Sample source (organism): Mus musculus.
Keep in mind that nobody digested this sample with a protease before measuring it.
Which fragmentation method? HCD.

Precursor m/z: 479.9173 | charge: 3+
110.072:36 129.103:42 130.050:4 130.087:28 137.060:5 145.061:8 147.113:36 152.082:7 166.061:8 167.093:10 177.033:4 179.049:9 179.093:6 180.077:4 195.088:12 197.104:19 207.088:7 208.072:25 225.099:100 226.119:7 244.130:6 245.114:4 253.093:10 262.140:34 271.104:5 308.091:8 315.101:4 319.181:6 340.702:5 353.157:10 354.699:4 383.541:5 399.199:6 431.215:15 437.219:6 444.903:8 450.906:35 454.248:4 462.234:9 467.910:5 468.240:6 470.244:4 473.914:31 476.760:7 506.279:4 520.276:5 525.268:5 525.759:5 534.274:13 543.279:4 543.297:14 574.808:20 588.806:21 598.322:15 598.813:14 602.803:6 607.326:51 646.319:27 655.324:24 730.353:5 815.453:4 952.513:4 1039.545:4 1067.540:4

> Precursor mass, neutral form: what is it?
It is 1436.730 Da, since (m/z − 1.00728) × 3 gives that value.

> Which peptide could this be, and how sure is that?
1) SHQKRAPSFHDK (0.99)

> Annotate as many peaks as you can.
y1 +K at 147.113, y2 +D at 262.140, y3 +H at 399.199, y6 +PSF at 730.353, y9²⁺ +KRA at 543.297, y10²⁺ +Q at 607.326, y11³⁺ +H at 450.906, b2 +SH at 225.099, b3 +Q at 353.157, b5²⁺ +KR at 319.181, b6²⁺ +A at 354.699, b9 +PSF at 1039.545, b9²⁺ at 520.276, b10²⁺ +H at 588.806, b11²⁺ +D at 646.319, y1-H2O at 129.103, y1-NH3 at 130.087, y2-H2O at 244.130, y2-NH3 at 245.114, y8-H2O²⁺ at 470.244, y10-H2O²⁺ at 598.322, y10-NH3²⁺ at 598.813, b2-H2O at 207.088, a2 at 197.104, precursor-H2O³⁺ at 473.914, internal-HD at 253.093, imm H at 110.072